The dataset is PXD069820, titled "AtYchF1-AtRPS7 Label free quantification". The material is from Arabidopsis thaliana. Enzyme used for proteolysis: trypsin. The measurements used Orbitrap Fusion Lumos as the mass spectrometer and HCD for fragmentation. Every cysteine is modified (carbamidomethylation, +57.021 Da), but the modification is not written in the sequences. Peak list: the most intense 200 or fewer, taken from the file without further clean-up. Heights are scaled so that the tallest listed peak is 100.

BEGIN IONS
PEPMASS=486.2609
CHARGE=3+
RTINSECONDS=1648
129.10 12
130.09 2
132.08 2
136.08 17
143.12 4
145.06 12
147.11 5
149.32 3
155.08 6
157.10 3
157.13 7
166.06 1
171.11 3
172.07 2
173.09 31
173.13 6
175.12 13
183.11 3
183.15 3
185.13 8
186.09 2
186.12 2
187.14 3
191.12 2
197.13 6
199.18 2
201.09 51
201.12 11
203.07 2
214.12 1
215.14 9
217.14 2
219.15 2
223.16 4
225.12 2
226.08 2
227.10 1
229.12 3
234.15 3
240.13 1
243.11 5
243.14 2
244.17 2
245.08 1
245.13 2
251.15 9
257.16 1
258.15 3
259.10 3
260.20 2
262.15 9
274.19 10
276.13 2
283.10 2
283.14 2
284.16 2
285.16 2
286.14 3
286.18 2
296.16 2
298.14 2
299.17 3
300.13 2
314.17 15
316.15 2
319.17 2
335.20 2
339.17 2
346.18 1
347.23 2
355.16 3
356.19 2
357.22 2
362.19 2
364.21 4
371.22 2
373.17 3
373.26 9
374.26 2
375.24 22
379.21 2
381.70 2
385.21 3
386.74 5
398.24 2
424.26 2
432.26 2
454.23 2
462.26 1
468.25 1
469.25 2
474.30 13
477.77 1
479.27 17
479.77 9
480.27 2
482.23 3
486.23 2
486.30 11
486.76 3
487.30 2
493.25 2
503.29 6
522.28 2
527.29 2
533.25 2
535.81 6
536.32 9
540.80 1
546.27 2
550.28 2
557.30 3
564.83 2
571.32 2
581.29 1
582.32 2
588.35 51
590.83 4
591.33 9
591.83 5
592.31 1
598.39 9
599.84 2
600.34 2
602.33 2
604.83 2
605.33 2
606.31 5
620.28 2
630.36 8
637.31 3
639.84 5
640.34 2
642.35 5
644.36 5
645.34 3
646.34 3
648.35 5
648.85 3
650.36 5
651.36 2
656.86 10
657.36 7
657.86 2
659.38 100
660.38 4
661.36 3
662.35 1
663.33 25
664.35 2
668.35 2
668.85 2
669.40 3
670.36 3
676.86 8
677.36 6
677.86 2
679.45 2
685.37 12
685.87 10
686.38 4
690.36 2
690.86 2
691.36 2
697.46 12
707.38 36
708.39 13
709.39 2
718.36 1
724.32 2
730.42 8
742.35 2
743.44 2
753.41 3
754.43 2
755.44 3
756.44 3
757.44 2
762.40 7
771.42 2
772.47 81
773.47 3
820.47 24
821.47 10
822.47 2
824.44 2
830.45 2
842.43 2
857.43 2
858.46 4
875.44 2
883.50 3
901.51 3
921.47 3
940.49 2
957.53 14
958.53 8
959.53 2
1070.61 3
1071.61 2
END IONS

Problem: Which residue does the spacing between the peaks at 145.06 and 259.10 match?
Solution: Taking the difference yields 114.04, in agreement with asparagine (N), residue mass 114.04.

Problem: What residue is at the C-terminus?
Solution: R = arginine.

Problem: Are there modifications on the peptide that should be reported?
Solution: None.

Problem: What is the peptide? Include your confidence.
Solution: SGNQLHIGNYVVR (confidence 99%)

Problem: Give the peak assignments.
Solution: 175.12 (y1); 274.19 (y2); 373.26 (y3); 536.32 (y4); 650.36 (y5); 707.38 (y6); 820.47 (y7); 957.53 (y8); 479.27 (y8(2+)); 1070.61 (y9); 535.81 (y9(2+)); 599.84 (y10(2+)); 656.86 (y11(2+)); 685.37 (y12(2+)); 145.06 (b2); 259.10 (b3); 637.31 (b6); 257.16 (y2-17); 690.36 (y6-17); 527.29 (y9-17(2+)); 591.33 (y10-17(2+)); 648.35 (y11-17(2+)); 676.86 (y12-17(2+)); 620.28 (b6-17); 285.16 (internal IGN); 300.13 (internal GNQ); 356.19 (internal NQL); 379.21 (internal QLH); 493.25 (internal NQLH); 136.08 (immonium Y); 374.26 (y3 isotope); 479.77 (y8(2+) isotope); 480.27 (y8(2+) 2nd isotope); 591.83 (y10-17(2+) isotope); 600.34 (y10(2+) isotope); 648.85 (y11-17(2+) isotope); 651.36 (y5 isotope); 657.36 (y11(2+) isotope); 657.86 (y11(2+) 2nd isotope); 677.36 (y12-17(2+) isotope); 677.86 (y12-17(2+) 2nd isotope); 685.87 (y12(2+) isotope); 686.38 (y12(2+) 2nd isotope); 708.39 (y6 isotope); 709.39 (y6 2nd isotope); 821.47 (y7 isotope); 822.47 (y7 2nd isotope); 958.53 (y8 isotope); 959.53 (y8 2nd isotope); 1071.61 (y9 isotope)

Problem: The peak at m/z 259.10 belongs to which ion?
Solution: For m/z 259.10, the assignment is b3: the first 3 residues (SGN), charge 1+.